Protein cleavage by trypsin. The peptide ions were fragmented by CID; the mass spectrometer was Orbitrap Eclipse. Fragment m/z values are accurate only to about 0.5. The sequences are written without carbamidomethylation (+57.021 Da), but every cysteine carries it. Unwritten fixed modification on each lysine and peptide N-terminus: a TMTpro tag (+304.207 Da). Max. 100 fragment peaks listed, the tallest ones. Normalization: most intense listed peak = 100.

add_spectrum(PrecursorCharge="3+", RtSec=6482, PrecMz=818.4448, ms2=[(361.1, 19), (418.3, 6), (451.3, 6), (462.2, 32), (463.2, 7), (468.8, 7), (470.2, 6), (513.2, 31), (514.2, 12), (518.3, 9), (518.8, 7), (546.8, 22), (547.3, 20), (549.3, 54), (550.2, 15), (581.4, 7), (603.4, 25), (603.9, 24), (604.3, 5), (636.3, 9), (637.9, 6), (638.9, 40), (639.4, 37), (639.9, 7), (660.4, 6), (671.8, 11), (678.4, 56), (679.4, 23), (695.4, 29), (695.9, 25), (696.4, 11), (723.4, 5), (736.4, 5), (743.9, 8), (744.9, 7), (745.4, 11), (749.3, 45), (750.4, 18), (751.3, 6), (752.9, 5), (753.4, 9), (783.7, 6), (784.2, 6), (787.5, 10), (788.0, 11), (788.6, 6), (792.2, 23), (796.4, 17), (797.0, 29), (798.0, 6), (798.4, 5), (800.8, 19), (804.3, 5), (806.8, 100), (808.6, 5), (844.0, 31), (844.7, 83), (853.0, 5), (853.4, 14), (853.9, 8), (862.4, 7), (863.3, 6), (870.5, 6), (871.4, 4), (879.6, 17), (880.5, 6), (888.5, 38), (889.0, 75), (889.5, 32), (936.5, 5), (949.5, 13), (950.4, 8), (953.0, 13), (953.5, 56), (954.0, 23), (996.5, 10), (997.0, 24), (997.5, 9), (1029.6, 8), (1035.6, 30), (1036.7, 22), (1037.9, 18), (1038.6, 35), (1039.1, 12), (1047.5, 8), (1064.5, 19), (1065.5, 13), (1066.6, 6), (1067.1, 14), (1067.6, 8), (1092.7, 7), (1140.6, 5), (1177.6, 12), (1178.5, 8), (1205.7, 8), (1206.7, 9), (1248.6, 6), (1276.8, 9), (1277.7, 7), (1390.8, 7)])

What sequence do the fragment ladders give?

Precursor (3+) at m/z 818.4448: neutral mass 2452.313 Da.

The y series is read from the C-terminus and starts from water plus a proton (19.018):
y(n) 361.1: +342.1 = a mass that would fit R + W
y(n) 462.2: +101.1 = T
y(n) 549.3: +87.1 = S
y(n) 678.4: +129.1 = E
y(n) 749.3: +70.9 = A
y(n) 862.4: +113.1 = L/I
y(n) 949.5: +87.1 = S
y(n) 1064.5: +115.0 = D
y(n) 1177.6: +113.1 = L/I
y(n) 1248.6: +71.0 = A
The whole peptide (MH+) lies 1204.7 above the last y ion, matching a gap, not read here

Starting from a proton (1.007), the b series reads from the N-terminus:
b1 418.3: +417.3 = L/I with the terminal +304.21
b2 581.4: +163.1 = Y
b(n) 695.4: +114.0 = possibly N, or G + G
b(n) 808.6: +113.2 = L/I
b(n) 879.6: +71.0 = A
b(n) 936.5: +56.9 = G
b(n) 1035.6: +99.1 = V
b(n) 1092.7: +57.1 = G
b(n) 1205.7: +113.0 = L/I
b(n) 1276.8: +71.1 = A

Sequence with mass gaps: LY(114.0 Da)LAGVGLALDSLAEST(342.1 Da). L is written for L/I.

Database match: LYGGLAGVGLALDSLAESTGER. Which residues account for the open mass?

114.0: GG, 114.043 by calculation
342.1: GER, 342.165 by calculation
Whole peptide: calculated 2452.313 Da, measured 2452.313.

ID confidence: 0.99
Interpreted peaks: 889.0 b_16++; 678.4 y_6; 953.5 b_17++; 549.3 y_5; 749.3 y_7; 638.9 b_11++; 462.2 y_4; 844.0 b_15-H2O++; 1035.6 b_8; 695.4 b_4; 679.4 y_6 M+1; 1036.7 b_8 M+1; 1064.5 y_10; 361.1 y_3; 750.4 y_7 M+1; 796.4 b_14++; 879.6 b_6; 550.2 y_5 M+1; 1065.5 y_10 M+1; 949.5 y_9; 1177.6 y_11; 787.5 b_14-H2O++; 996.5 b_18++; 1276.8 b_11; 1178.5 y_11 M+1; 1205.7 b_10; 950.4 y_9 M+1; 1277.7 b_11 M+1; 1092.7 b_9; 463.2 y_4 M+1; 581.4 b_2; 862.4 y_8; 880.5 b_6 M+1; 1248.6 y_12; 418.3 b_1; 660.4 y_6-H2O; 808.6 b_5; 752.9 b_13++; 853.0 b_15++; 936.5 b_7